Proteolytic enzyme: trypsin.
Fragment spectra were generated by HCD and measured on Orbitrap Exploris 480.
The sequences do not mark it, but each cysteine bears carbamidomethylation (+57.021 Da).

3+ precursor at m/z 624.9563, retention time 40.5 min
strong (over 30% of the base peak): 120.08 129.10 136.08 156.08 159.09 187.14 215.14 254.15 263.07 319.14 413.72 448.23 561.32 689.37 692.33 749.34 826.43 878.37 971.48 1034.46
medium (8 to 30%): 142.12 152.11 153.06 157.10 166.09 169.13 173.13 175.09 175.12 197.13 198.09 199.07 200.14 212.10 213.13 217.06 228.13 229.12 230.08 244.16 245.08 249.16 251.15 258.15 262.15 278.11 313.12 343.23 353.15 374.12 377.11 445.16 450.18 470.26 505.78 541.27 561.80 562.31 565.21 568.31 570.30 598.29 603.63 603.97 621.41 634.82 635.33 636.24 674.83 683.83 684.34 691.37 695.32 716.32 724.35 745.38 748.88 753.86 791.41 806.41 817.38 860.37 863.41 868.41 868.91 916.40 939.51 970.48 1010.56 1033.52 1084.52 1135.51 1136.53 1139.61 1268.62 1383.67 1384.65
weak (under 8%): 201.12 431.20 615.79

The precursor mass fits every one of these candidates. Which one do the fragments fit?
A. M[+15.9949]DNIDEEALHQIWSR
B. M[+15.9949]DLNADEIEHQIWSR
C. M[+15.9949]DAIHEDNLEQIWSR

A

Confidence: very high, 99%
Matched peaks:
159.09 → immonium W
175.12 → y1
199.07 → b2-CH4SO
262.15 → y2
263.07 → b2
313.12 → b3-CH4SO
374.12 → internal DEE
377.11 → b3
413.72 → y6^2
431.20 → y3-NH3
445.16 → internal DEEA
448.23 → y3
470.26 → y7^2
505.78 → y8^2
561.32 → y4
561.80 → y9-NH3^2
570.30 → y9^2
603.63 → p-CH4SO^3
634.82 → y10^2
635.33 → y10^2 13C
683.83 → y11-NH3^2
689.37 → y5
692.33 → y11^2
748.88 → y12^2
826.43 → y6
863.41 → y14^2
939.51 → y7
1010.56 → y8
1139.61 → y9
1268.62 → y10
1383.67 → y11